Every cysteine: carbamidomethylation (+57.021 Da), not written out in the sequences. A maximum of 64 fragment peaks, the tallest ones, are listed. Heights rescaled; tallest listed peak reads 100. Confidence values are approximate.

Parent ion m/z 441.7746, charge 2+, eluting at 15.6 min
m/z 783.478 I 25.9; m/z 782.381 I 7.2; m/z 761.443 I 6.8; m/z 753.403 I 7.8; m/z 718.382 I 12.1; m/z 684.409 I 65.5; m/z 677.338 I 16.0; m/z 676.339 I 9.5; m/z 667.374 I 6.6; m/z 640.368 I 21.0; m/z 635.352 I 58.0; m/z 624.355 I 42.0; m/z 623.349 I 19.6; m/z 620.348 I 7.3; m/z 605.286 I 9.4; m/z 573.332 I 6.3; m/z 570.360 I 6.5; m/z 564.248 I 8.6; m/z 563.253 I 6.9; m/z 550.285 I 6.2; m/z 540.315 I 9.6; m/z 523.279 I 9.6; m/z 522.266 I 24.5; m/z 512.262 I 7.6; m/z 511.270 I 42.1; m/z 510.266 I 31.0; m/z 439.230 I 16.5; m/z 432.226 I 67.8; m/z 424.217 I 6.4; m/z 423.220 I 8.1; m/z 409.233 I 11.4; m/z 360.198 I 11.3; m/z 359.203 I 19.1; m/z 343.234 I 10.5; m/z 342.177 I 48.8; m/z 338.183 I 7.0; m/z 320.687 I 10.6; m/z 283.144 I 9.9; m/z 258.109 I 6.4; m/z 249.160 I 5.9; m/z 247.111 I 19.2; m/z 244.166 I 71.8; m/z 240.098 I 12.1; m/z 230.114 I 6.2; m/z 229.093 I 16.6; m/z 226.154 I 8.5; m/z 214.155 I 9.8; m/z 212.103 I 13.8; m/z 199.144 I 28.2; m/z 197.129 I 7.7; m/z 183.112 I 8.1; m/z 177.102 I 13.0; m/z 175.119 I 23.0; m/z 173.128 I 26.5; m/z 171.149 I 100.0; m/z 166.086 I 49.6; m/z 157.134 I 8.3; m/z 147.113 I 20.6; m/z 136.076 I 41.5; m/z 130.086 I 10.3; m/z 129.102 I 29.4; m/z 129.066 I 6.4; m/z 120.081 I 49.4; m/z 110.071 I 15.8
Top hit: VVNNLVPK (confidence 0.99)
Modified residues: none
Chemical formula: C40H71N11O11
Calculated mass: 881.5335 Da
Intensity explained: 34%
Bond coverage: 6 of 7
Residues the ladder does not order: N4-L5
Peak assignments:
129.102,y1-H2O
130.086,y1-NH3
147.113,y1
171.149,a2
199.144,b2
226.154,y2-H2O
244.166,y2
342.177,NNL internal
343.234,y3
540.315,b5
570.360,y5
667.374,y6-NH3
684.409,y6
783.478,y7
Probable co-eluting peptide: VM(ox)LYPSR (2+, m/z 441.23): y1 175.119, b2 247.111, y3 359.203, b3 360.198, y4 522.266, y5 635.352

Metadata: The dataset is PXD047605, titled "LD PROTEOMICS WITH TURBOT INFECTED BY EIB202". The sample originates from Scophthalmus maximus. The peptides result from digestion with trypsin. Instrument and fragmentation method: Q Exactive HF, HCD.